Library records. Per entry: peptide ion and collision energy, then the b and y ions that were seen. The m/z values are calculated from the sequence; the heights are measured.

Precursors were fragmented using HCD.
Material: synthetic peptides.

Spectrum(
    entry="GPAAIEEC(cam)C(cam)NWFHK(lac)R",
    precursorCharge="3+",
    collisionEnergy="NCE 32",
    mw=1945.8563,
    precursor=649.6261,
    mz_array=[155.081, 175.119, 226.119, 256.651, 297.156, 375.235, 410.240, 480.246, 512.294, 539.282, 560.261, 659.362, 668.325, 845.442, 861.380, 959.485, 1102.429],
    intensity_array=[99, 85, 100, 7, 57, 35, 13, 11, 54, 4, 4, 57, 7, 20, 7, 11, 2],
    ann=["b(2)", "y(1)", "b(3)", "y(3)(2+)", "b(4)", "y(2)", "b(5)", "y(6)(2+)", "y(3)", "b(6)", "y(7)(2+)", "y(4)", "b(7)", "y(5)", "y(12)(2+)", "y(6)", "b(10)"]
)

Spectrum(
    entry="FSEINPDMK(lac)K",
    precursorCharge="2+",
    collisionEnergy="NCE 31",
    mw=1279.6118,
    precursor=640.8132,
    mz_array=[147.113, 235.108, 345.678, 347.229, 364.150, 402.700, 477.234, 478.269, 591.277, 593.296, 688.330, 690.349, 804.392, 917.476, 1046.519, 1133.551],
    intensity_array=[55, 36, 7, 28, 44, 6, 4, 25, 7, 6, 4, 100, 60, 30, 13, 7],
    ann=["y(1)", "b(2)", "y(5)(2+)", "y(2)", "b(3)", "y(6)(2+)", "b(4)", "y(3)", "b(5)", "y(4)", "b(6)", "y(5)", "y(6)", "y(7)", "y(8)", "y(9)"]
)

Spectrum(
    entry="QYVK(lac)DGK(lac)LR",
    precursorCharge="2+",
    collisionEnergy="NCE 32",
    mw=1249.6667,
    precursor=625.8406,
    mz_array=[175.119, 288.203, 292.129, 391.198, 430.745, 480.280, 482.243, 488.319, 545.341, 561.811, 591.314, 660.367, 763.362, 860.484, 959.552, 963.478, 1076.562, 1122.615],
    intensity_array=[29, 17, 28, 17, 17, 20, 1, 5, 75, 2, 4, 100, 2, 92, 70, 1, 1, 6],
    ann=["y(1)", "y(2)", "b(2)", "b(3)", "y(6)(2+)", "y(7)(2+)", "b(7)(2+)", "y(3)", "y(4)", "y(8)(2+)", "b(4)", "y(5)", "b(6)", "y(6)", "y(7)", "b(7)", "b(8)", "y(8)"]
)

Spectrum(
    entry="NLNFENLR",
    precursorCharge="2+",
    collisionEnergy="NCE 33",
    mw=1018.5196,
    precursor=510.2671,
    mz_array=[175.119, 228.134, 266.148, 288.203, 339.682, 342.177, 402.246, 531.289, 618.288, 678.357, 792.400, 905.484],
    intensity_array=[19, 22, 1, 4, 1, 4, 17, 16, 2, 42, 100, 3],
    ann=["y(1)", "b(2)", "y(4)(2+)", "y(2)", "y(5)(2+)", "b(3)", "y(3)", "y(4)", "b(5)", "y(5)", "y(6)", "y(7)"]
)

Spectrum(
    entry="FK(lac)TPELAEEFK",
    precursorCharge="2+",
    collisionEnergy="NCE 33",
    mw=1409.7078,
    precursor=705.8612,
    mz_array=[147.113, 294.181, 312.155, 348.192, 423.224, 433.219, 449.239, 481.745, 532.269, 552.266, 623.304, 736.388, 865.430, 962.483, 1063.531, 1263.647],
    intensity_array=[11, 16, 2, 67, 9, 2, 40, 11, 2, 16, 22, 19, 10, 100, 70, 2],
    ann=["y(1)", "y(2)", "y(5)(2+)", "b(2)", "y(3)", "y(7)(2+)", "b(3)", "y(8)(2+)", "y(9)(2+)", "y(4)", "y(5)", "y(6)", "y(7)", "y(8)", "y(9)", "y(10)"]
)